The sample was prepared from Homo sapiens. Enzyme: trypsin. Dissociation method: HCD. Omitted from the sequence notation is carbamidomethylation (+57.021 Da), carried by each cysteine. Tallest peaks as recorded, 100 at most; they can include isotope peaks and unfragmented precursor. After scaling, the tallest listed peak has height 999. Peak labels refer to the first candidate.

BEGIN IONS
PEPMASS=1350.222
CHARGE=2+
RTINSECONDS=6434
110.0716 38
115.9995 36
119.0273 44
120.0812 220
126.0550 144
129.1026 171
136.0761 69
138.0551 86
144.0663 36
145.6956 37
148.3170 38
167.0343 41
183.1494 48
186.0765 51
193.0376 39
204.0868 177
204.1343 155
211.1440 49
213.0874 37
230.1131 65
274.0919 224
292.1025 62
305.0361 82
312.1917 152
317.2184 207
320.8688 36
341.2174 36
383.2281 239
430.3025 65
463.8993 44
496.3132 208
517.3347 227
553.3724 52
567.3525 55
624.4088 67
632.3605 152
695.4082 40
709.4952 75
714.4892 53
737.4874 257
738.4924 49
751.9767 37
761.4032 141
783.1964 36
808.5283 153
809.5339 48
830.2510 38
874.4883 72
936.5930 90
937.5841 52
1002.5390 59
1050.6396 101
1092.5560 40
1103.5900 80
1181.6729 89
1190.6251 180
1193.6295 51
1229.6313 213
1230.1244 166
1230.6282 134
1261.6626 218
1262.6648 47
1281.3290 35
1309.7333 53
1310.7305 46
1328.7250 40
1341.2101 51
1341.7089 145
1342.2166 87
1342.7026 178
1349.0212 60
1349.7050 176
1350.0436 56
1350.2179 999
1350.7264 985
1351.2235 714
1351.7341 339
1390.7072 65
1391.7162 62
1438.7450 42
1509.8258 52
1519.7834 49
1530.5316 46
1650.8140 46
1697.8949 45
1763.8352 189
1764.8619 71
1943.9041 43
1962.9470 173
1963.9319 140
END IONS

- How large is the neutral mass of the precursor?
  2698.429 Da = 2 × (m/z − 1.00728).

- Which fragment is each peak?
  y2 = 204.1343, y3 = 317.2184, y4 = 430.3025, y5 = 517.3347, y6 = 632.3605, y7 = 761.4032, y8 = 874.4883, y9 = 1002.5390, y10 = 1103.5900, y11 = 1190.6251, y12 = 1261.6626, y13 = 1390.7072, y16 = 1763.8352, y18 = 1962.9470, y23²⁺ = 1229.6313, b5 = 553.3724, b6 = 624.4088, b7 = 737.4874, b8 = 808.5283, b9 = 936.5930, b10 = 1050.6396, b11 = 1181.6729, b12 = 1309.7333, b16 = 1697.8949, y1-H2O = 129.1026, a7 = 709.4952, precursor-H2O²⁺ = 1341.2101, precursor-NH3²⁺ = 1341.7089, precursor²⁺ = 1350.2179, internal LP-CO = 183.1494, internal LP = 211.1440, internal TQ = 230.1131, internal PLT = 312.1917, internal PLTA = 383.2281, internal PLTAL = 496.3132, internal PLTALA = 567.3525, b7+i = 738.4924, b8+i = 809.5339, y23²⁺+i = 1230.1244, y23²⁺+2i = 1230.6282, y12+i = 1262.6648, b12+i = 1310.7305, precursor-NH3²⁺+i = 1342.2166, precursor²⁺+i = 1350.7264, precursor²⁺+2i = 1351.2235, precursor²⁺+3i = 1351.7341, y13+i = 1391.7162

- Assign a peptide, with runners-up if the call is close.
  KLPLTALAQNMQEASTQLEDSLLGK
Est. probability: 99%

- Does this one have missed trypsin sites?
  1: after K1.